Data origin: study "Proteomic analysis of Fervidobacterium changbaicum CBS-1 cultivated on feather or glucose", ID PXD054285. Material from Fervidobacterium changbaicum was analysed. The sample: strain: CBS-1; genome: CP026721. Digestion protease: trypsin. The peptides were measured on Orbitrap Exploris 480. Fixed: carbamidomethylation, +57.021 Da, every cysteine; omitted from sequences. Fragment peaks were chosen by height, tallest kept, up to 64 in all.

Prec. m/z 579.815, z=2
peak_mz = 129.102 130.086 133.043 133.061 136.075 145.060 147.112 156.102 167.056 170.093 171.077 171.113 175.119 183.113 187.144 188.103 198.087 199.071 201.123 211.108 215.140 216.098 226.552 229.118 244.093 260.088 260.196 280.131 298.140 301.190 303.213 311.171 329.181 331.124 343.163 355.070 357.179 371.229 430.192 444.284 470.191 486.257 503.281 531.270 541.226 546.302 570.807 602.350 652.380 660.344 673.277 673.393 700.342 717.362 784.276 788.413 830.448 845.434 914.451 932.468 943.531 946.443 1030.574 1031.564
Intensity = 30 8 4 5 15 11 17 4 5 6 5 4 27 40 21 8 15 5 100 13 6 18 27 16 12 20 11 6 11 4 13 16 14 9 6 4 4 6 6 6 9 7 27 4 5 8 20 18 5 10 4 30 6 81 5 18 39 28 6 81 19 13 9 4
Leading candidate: QSLIGNSQGVR
Posterior probability: 99%
Close rivals: none
Formula: C47H83N17O17; Bonds covered: 7 of 10; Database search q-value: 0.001; Species: Fervidobacterium changbaicum; Precursor neutral mass: 1157.615 Da; Specificity: one end was not made by the enzyme; Order not shown by the fragments: S7-V10
Annotated peaks: y7 = 717.36, y8 = 830.45, y1 = 175.12, precursor-H2O^2 = 570.81, y9 = 943.53, b2 = 216.10, b3-H2O = 311.17, b2-H2O = 198.09, b3 = 329.18, y6 = 660.34, y10 = 1030.57, a2 = 188.10, y5 = 546.30, y7-NH3 = 700.34, internal-SLIG = 371.23, b2-NH3 = 199.07, a3 = 301.19